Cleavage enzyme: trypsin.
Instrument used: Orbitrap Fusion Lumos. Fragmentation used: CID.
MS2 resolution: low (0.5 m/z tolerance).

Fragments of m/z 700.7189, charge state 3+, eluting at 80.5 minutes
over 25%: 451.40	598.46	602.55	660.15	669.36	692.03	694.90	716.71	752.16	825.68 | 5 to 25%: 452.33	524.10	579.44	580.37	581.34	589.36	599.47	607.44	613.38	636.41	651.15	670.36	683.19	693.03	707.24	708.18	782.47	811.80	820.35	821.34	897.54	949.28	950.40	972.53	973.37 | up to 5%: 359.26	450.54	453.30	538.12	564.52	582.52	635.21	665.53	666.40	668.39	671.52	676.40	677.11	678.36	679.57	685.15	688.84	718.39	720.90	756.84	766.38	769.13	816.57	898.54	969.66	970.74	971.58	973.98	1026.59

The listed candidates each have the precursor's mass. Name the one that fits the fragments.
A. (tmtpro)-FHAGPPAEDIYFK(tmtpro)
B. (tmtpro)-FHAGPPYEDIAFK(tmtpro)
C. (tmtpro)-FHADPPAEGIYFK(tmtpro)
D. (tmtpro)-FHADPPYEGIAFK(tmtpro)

B, which is (tmtpro)-FHAGPPYEDIAFK(tmtpro).

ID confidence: 99%
Peak assignments:
b9^2: 660.15
b11^2: 752.16
b10^2: 716.71
y2: 598.46
y1: 451.40
y3: 669.36
b12^2: 825.68
precursor-18^3: 694.90
b8^2: 602.55
y2-18: 580.37
y3 isotope: 670.36
y4: 782.47
b2: 589.36
y5: 897.54
y2 isotope: 599.47
y10^2: 720.90
y6: 1026.59
y5 isotope: 898.54